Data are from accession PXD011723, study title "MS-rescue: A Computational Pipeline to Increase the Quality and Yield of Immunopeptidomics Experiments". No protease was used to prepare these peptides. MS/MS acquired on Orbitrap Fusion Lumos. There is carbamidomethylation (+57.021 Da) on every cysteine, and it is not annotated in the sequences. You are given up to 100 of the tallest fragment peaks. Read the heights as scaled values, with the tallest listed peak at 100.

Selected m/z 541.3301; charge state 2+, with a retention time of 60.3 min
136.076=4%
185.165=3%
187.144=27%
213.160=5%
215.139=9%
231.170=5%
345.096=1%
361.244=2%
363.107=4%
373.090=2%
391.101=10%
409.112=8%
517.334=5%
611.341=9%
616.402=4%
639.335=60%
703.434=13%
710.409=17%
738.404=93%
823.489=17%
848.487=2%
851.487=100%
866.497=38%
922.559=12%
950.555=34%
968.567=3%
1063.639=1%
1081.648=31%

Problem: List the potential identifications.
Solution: FRTPHVLVL
Confidence: secure, 99%

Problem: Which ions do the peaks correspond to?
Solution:
851.487,b7
738.404,b6
639.335,b5
950.555,b8
1081.648,precursor
710.409,a6
823.489,a7
922.559,a8
611.341,a5
213.160,y2-H2O
231.170,y2

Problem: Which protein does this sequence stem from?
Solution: Multifunctional protein CAD (CAD, P27708), residues 930 to 938.

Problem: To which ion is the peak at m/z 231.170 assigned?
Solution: That's y2 at m/z 231.170, in other words the last 2 residues (VL), charge 1+.